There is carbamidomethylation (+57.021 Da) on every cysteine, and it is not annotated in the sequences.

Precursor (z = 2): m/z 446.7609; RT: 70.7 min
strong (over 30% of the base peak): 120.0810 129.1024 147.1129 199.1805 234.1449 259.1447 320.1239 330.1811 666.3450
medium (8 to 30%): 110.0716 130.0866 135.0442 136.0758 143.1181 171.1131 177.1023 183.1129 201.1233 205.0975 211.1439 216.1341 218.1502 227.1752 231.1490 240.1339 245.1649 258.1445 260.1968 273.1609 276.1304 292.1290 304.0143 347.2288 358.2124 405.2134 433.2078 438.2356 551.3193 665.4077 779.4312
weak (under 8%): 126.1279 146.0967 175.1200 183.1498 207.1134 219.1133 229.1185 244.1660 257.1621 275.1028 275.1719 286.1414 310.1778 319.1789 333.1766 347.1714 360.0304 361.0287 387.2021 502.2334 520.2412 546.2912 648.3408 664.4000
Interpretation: IIDGFISK
Chance of being right: 99%
Molecular formula: C42H69N9O12
Explained intensity: 58%
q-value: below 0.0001
Protein match: Adenylate kinase (adk, A0AAI8MM36)
Position in protein: 52-59
Protein's organism: Helicobacter cinaedi
Precursor neutral mass: 891.507 Da
Order not fixed by the main ion series: G4-F5
Assigned peaks:
y1	147.1129
y2	234.1449
y3	347.2288
y5	551.3193
y6	666.3450
y7	779.4312
b2	227.1752
b5	546.2912
y1-H2O	129.1024
y1-NH3	130.0866
y2-H2O	216.1341
y6-H2O	648.3408
a2	199.1805
GF-CO internal	177.1023
IS-H2O internal	183.1129
IS internal	201.1233
GF internal	205.0975
ID internal	229.1185
IDG internal	286.1414
DGF internal	320.1239
GFIS internal	405.2134
IDGF internal	433.2078
imm. F	120.0810

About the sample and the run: Sample species: Helicobacter cinaedi CCUG 18818 = ATCC BAA-847. Sample details: strain: ATCC BAA-847. The proteins were cleaved with trypsin. Instrument: Q Exactive HF.